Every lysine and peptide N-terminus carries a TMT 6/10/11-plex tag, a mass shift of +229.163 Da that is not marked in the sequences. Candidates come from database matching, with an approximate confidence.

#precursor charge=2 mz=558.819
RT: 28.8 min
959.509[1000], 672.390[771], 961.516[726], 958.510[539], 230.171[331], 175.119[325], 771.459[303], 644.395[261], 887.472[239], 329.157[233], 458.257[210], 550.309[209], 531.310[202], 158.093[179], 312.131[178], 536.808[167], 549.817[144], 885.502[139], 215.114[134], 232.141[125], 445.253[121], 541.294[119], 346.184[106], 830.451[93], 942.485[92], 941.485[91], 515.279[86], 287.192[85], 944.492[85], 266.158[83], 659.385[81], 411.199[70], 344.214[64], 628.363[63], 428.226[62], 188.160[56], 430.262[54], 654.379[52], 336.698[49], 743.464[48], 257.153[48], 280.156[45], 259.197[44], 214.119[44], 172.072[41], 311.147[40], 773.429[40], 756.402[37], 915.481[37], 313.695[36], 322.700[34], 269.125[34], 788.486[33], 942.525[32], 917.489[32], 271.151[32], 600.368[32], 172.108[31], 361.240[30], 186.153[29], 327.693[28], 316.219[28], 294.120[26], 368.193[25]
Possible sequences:
* GGNTIVNGR 99%
Mods: only the fixed ones
Elemental formula: C43[13C]4H82N15[15N]O15
Matched intensity: 51%
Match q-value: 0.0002
Source protein: Bomanin bicipital 3, isoform A (BomBc3, Q9VD48)
Location: 81-89
Precursor neutral mass: 1115.623 Da
Assigned peaks:
mz,ion
158.093,y1-NH3
172.072,int GN
175.119,y1
214.119,int VN
215.114,y2-NH3
230.171,cleaved tag
232.141,y2
259.197,a1
287.192,b1
316.219,a2
329.157,y3-NH3
344.214,b2
346.184,y3
428.226,y4-NH3
430.262,a3
445.253,y4
458.257,b3
541.294,b4-H2O
549.817,precursor-H2O^2
550.309,precursor-NH3^2
644.395,a5
654.379,b5-H2O
659.385,y6
672.390,b5
743.464,a6
756.402,y7-NH3
771.459,b6
773.429,y7
830.451,y8
885.502,b7
942.525,b8

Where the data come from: Sample from Drosophila melanogaster. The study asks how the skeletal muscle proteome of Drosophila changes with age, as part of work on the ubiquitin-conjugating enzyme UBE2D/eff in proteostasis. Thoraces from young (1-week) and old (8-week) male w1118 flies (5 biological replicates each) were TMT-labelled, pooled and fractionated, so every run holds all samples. Sample details: run type: fraction series; strain: w1118; material: thorax (skeletal muscle), male; mixed conditions: age 1 week and 8 weeks; fraction: 12. Digestion protease: trypsin. Setup: Orbitrap Fusion, HCD.